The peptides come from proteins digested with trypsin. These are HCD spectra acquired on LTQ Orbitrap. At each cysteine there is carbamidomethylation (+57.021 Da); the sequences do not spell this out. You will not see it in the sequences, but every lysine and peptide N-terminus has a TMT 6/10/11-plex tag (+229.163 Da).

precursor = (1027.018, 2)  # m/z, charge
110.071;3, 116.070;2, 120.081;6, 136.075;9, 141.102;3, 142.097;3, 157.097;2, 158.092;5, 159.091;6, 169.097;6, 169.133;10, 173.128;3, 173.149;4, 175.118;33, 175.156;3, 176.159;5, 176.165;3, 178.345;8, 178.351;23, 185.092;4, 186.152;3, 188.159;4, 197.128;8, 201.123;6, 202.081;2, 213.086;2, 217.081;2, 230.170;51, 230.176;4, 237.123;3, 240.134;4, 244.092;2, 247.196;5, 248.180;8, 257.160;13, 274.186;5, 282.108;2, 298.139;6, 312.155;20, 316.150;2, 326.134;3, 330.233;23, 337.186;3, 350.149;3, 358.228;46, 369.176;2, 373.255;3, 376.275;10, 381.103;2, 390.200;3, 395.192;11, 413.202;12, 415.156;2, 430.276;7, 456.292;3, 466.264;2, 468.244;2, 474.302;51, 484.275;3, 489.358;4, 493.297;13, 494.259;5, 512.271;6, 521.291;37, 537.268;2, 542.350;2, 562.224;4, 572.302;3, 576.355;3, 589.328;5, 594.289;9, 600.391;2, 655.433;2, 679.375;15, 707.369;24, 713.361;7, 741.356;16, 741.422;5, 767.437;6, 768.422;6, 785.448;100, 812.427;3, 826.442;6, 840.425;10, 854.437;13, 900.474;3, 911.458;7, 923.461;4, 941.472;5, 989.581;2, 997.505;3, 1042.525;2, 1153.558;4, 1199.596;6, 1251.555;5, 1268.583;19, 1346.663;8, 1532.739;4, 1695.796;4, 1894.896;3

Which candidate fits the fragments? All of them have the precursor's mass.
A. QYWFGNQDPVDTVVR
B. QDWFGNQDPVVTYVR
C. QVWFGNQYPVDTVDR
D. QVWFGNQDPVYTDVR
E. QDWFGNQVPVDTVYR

Chosen: A (QYWFGNQDPVDTVVR). In terms of matched b and y ions, the counts are 18 for A, 4 for B, 3 for C, 4 for D and 3 for E.

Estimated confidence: 99%
Peaks accounted for:
175.118 y1
274.186 y2
373.255 y3
474.302 y4
589.328 y5
785.448 y7
900.474 y8
1199.596 y11
1346.663 y12
1532.739 y13
1695.796 y14
358.228 b1
521.291 b2
707.369 b3
854.437 b4
911.458 b5
1153.558 b7
1268.583 b8
158.092 y1-NH3
257.160 y2-NH3
456.292 y4-H2O
572.302 y5-NH3
767.437 y7-H2O
768.422 y7-NH3
1251.555 b8-NH3
330.233 a1
493.297 a2
679.375 a3
826.442 a4
169.133 internal-PV-CO
173.128 internal-TV-CO
185.092 internal-DP-CO
197.128 internal-PV
201.123 internal-TV
213.086 internal-DP
217.081 internal-DT
244.092 internal-QD
298.139 internal-VDT-H2O
312.155 internal-DPV
316.150 internal-VDT
350.149 internal-YW
413.202 internal-PVDT
415.156 internal-GNQD
512.271 internal-PVDTV
120.081 imm F
136.075 imm Y
159.091 imm W
230.170 cleaved tag